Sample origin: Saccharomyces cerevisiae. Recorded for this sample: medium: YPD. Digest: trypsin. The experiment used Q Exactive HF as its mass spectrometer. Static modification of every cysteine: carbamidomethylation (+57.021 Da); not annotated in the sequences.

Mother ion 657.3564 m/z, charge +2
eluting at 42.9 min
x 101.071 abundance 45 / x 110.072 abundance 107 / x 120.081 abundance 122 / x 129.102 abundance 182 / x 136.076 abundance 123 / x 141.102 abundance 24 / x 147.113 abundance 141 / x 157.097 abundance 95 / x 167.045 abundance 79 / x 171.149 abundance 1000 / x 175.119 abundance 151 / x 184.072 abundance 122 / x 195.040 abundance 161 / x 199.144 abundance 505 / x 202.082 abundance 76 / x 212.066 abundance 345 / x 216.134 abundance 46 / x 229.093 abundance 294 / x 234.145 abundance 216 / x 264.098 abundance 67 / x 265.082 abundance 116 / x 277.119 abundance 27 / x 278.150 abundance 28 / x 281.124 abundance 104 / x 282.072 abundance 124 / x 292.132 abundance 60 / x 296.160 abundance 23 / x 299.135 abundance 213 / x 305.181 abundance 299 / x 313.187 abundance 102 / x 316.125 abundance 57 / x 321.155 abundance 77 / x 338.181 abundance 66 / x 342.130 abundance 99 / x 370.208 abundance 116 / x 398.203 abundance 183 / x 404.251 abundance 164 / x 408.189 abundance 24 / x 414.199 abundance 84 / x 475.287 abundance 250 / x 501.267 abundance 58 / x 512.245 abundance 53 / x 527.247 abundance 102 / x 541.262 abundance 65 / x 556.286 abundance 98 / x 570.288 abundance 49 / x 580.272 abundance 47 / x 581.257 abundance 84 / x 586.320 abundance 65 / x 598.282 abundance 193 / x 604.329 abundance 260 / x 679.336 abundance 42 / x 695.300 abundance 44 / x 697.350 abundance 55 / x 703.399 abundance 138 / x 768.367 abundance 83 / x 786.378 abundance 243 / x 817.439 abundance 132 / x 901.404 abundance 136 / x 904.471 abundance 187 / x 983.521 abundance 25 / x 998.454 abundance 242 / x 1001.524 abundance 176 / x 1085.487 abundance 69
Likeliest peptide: VVNPSNVEAVASK
P(correct): 99%
Chemical formula: C56H96N16O20
Calculated monoisotopic mass: 1312.6987 Da
Error: -0.3 ppm
Cleavages seen: 11 of 12
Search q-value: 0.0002
Organism: Saccharomyces cerevisiae
Precursor neutral mass: 1312.698 Da
Termini: one end was not made by the enzyme
Annotation:
- 147.113: y1
- 234.145: y2
- 305.181: y3
- 404.251: y4
- 475.287: y5
- 604.329: y6
- 703.399: y7
- 817.439: y8
- 904.471: y9
- 1001.524: y10
- 501.267: y10++
- 199.144: b2
- 313.187: b3
- 129.102: y1-H2O
- 216.134: y2-H2O
- 586.320: y6-H2O
- 983.521: y10-H2O
- 296.160: b3-NH3
- 171.149: a2
- 184.072: SN-H2O internal
- 202.082: SN internal
- 281.124: NPS-H2O internal
- 299.135: NPS internal
- 398.203: VNPS internal
- 414.199: NVEA internal
- 527.247: PSNVE internal
- 598.282: PSNVEA internal